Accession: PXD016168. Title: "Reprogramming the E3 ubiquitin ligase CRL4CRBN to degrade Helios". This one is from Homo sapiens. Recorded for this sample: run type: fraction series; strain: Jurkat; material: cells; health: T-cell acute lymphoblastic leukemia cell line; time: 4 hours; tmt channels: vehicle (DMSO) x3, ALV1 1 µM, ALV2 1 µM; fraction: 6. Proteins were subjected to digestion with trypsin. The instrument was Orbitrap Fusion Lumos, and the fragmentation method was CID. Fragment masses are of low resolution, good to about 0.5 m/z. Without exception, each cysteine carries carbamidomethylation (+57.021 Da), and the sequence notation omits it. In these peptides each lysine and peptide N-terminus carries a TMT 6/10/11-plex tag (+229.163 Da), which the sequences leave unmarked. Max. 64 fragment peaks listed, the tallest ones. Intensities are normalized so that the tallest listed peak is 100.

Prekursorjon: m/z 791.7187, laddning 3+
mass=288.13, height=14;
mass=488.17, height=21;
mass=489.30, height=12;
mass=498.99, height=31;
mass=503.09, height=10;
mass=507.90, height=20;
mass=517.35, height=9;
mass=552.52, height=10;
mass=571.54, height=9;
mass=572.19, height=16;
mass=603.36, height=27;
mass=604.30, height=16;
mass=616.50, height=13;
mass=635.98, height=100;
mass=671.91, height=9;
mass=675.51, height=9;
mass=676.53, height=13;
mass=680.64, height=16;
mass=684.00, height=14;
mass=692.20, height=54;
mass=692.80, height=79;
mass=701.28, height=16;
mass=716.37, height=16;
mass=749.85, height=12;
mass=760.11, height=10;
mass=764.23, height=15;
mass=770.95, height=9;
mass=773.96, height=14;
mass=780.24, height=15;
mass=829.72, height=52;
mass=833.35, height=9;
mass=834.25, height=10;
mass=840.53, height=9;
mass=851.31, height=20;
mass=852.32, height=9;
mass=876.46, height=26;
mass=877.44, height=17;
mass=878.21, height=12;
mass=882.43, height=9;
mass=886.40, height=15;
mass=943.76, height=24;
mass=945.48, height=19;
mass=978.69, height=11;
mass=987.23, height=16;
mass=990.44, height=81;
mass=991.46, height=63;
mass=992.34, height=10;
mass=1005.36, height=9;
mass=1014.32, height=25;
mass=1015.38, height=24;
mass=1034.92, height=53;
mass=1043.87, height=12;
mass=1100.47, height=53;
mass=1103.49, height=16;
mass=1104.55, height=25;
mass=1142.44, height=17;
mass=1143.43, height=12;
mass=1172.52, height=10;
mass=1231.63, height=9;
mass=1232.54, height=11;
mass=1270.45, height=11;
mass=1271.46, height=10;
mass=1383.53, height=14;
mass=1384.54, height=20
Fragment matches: 288.13: y2, 488.17: y4, 603.36: y5, 716.37: y6, 876.46: y7, 990.44: y8, 1103.49: y9, 552.52: y9++, 1231.63: y10, 616.50: y10++, 680.64: y11++, 517.35: b3, 764.23: b5, 851.31: b6, 1014.32: b7, 1142.44: b8, 1270.45: b9, 635.98: b9++, 1383.53: b10, 692.80: b10++, 829.72: b12++, 1100.47: b17++, 833.35: b6-H2O, 852.32: b6 isotope, 877.44: y7 isotope, 991.46: y8 isotope, 1143.43: b8 isotope, 1271.46: b9 isotope
Peptide: EASSCSYQQINCLDSILR
Assignment confidence: almost certain
PTMs: only the fixed ones; Formula: C95[13C]4H162N27[15N]O35S2; Calculated monoisotopic mass: 2372.1303 Da; Share of listed intensity explained: 56%; Precursor neutral mass: 2372.134 Da; Order not fixed by the main ion series: E1-S3, S4-C5, S15-I16